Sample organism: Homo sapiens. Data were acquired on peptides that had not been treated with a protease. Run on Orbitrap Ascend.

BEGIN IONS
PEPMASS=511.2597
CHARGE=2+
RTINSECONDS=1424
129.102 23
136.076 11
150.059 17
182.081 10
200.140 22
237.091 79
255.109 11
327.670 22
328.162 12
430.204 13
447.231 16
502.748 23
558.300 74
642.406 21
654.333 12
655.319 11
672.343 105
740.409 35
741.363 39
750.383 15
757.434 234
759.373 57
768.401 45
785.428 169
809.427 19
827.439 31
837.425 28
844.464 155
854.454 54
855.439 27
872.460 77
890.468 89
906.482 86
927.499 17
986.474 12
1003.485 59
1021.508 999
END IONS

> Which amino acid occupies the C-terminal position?
Methionine, i.e. M.

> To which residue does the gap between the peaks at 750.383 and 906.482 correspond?
Gap: 156.099 | Match: arginine (R) | Residue mass: 156.101

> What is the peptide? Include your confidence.
1. DRASKNISM - 0.99

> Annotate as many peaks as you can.
150.06 y1; 237.09 y2; 750.38 y7; 906.48 y8; 430.20 b4; 558.30 b5; 672.34 b6; 785.43 b7; 872.46 b8; 255.11 b2-NH3; 654.33 b6-H2O; 655.32 b6-NH3; 327.67 b6-H2O^2; 328.16 b6-NH3^2; 768.40 b7-NH3; 854.45 b8-H2O; 855.44 b8-NH3; 757.43 a7; 844.46 a8; 502.75 precursor-NH3^2; 1021.51 precursor